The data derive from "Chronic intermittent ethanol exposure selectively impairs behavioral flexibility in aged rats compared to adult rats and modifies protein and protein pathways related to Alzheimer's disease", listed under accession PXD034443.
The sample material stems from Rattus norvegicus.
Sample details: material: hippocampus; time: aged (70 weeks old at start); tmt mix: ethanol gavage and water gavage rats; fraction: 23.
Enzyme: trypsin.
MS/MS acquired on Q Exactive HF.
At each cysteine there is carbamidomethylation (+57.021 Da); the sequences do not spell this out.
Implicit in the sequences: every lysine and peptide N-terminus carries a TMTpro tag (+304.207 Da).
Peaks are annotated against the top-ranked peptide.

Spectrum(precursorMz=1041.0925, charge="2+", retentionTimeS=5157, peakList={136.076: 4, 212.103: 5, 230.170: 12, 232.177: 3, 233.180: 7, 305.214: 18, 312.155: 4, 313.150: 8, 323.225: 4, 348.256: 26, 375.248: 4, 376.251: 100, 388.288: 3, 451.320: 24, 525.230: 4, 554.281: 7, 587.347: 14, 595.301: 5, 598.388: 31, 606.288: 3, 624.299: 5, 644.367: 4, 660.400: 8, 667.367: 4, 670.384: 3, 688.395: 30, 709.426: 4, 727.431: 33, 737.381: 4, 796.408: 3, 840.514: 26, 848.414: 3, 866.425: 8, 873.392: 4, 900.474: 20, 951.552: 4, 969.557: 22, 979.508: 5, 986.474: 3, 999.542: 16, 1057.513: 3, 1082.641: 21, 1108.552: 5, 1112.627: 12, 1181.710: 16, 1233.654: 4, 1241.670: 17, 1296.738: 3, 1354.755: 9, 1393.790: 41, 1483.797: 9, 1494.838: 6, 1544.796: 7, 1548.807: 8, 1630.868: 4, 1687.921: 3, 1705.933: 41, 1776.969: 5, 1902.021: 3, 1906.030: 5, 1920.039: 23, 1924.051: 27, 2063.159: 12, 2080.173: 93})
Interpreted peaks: int. PN (212.103); cleaved tag (305.214); int. PDV (312.155); int. PNT (313.150); a1 (348.256); b1 (376.251); y1 (451.320); int. PNTPD (525.230); int. PDVLE (554.281); b3 (587.347); y2 (598.388); int. PNTPDV (624.299); a4 (660.400); int. PDVLEI (667.367); b4-H2O (670.384); b4 (688.395); y3-H2O (709.426); y3 (727.431); y4 (840.514); b6 (900.474); y5-H2O (951.552); y5 (969.557); b7 (999.542); y6 (1082.641); b8 (1112.627); y7 (1181.710); b9 (1241.670); y8 (1296.738); b10 (1354.755); y9 (1393.790); b11 (1483.797); y10 (1494.838); b12 (1630.868); y12-H2O (1687.921); y12 (1705.933)
Best match: APNTPDVLEIEFK 99%
PTMs: only the fixed ones; Calculated mass: 2080.1702 Da; Error: +0.1 ppm; Bond coverage: 11 of 12; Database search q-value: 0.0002; Taxon: Rattus norvegicus; Observed mass: 2080.170 Da; Residues whose order the peaks leave open: P2-N3